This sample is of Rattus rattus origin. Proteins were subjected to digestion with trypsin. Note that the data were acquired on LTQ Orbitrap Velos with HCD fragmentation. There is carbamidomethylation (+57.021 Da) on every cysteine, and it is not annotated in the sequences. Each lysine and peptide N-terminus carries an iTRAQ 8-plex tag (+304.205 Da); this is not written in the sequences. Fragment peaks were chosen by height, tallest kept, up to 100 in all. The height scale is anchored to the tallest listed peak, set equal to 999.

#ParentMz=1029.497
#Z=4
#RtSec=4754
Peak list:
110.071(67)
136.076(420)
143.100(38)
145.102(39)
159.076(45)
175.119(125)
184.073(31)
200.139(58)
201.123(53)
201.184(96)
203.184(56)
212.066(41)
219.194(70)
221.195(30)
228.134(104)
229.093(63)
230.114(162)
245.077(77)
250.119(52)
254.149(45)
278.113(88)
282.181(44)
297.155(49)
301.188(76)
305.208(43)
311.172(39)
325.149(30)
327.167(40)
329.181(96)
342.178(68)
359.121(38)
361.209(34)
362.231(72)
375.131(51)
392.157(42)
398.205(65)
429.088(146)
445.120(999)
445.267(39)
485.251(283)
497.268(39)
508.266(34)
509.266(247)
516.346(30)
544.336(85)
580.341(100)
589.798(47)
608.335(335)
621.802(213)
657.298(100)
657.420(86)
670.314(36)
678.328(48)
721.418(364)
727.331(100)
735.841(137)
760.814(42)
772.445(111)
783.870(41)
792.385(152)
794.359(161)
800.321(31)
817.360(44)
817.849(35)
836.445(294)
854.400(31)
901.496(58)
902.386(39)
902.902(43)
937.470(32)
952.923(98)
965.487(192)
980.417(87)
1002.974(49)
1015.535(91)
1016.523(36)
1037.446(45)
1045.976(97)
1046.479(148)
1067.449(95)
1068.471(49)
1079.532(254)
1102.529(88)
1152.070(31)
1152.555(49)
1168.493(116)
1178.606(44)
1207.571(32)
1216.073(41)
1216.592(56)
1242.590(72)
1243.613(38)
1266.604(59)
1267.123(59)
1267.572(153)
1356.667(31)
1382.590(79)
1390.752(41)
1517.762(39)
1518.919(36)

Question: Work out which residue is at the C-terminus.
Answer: R (arginine).

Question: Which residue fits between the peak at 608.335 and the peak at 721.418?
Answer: Between the peaks lies a gap of 113.083, matching leucine or isoleucine (L/I), for which the residue mass is 113.084.

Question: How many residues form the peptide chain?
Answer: The peptide has 35 residues.

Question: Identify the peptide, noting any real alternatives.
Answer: GM[Oxidation]VLDENYNNLTGAVISVTGINHDVTSGEHGDYFR - high, 99%

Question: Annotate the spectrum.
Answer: Y immonium (136.076), b_4 (721.418), b_3 (608.335), b_5 (836.445), y_3 (485.251), b_7 (1079.532), b_2 (509.266), b_6 (965.487), internal-TGA (230.114), y_6 (794.359), y_11 (1267.572), y_19 2+ isotope (1046.479), y_1 (175.119), y_10 (1168.493), b_5-CH4SO (772.445), internal-NL (228.134), a_3 (580.341), y_5 (657.298), y_17 2+ (952.923), y_19 2+ (1045.976), internal-NLT (329.181), y_9 (1067.449), b_7-CH4SO (1015.535), y_20 2+ (1102.529), internal-NY (278.113), y_8 (980.417), b_4-CH4SO (657.420), b_3-CH4SO (544.336), y_12 (1382.590), internal-DE (245.077), b_1 (362.231), b_8 (1242.590), internal-NNL (342.178), H immonium (110.071), internal-NN (229.093), y_24 2+ isotope (1267.123), y_24 2+ (1266.604), internal-NL-CO (200.139), b_6-CH4SO (901.496), y_23 2+ isotope (1216.592), internal-IS (201.123), internal-NY-CO (250.119), y_19-NH3 2+ (1037.446), internal-TG (159.076), b_8-CH4SO (1178.606), y_14 2+ (817.360), tag ion (305.208), internal-NYN (392.157), y_23 2+ (1216.073), b_2-CH4SO (445.267), internal-NLT-H2O (311.172), b_8 isotope (1243.613), internal-DEN (359.121), b_7-CH4SO isotope (1016.523), y_14 2+ isotope (817.849), y_23-NH3 2+ (1207.571)